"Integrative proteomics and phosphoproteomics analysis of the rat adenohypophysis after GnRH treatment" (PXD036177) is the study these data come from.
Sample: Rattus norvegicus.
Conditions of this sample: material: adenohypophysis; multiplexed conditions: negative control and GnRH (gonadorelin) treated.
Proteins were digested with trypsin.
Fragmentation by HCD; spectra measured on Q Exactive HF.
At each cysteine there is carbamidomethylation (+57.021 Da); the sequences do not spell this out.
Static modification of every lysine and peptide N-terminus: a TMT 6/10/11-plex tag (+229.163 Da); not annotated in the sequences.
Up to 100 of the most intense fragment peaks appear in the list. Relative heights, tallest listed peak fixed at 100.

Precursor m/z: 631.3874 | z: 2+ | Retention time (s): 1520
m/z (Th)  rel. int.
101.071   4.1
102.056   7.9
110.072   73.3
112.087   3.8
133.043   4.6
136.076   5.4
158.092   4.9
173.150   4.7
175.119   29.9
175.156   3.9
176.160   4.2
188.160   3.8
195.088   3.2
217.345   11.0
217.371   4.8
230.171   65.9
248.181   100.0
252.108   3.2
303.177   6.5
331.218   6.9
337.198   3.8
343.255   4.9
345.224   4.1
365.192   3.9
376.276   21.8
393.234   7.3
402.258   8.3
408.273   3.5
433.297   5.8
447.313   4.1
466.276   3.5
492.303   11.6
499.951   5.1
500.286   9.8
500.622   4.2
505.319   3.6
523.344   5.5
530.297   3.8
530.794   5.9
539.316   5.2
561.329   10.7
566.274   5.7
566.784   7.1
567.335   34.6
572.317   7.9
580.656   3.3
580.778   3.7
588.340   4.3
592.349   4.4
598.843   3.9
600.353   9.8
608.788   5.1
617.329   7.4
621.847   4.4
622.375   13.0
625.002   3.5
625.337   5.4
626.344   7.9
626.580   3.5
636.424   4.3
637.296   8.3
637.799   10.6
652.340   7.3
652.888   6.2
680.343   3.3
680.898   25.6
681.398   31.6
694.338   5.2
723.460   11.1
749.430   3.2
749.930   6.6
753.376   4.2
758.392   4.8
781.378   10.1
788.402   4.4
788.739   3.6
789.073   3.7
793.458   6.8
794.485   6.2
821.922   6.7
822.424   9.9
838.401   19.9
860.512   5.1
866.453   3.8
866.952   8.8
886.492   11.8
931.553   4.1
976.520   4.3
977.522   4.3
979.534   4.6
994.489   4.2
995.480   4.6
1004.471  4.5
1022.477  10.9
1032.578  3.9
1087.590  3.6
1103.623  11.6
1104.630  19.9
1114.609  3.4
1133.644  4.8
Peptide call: TAHSLFK (prob. 99%)
Molecular formula: C53[13C]8H98N12[15N]2O14 | Calculated mass: 1260.7596 Da | Precursor mass error: +0.5 ppm | Share of listed intensity explained: 26% | Bond coverage: 6 of 6 | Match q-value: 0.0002 | Neutral mass: 1260.760 Da
Marked peaks:
110.07  immonium H
230.17  whole tag
376.28  y1
622.38  p-18^2
886.49  b6
723.46  y4
402.26  b2
626.34  b4
331.22  b1
523.34  y2
539.32  b3
860.51  y5
636.42  y3
931.55  y6
466.28  y6^2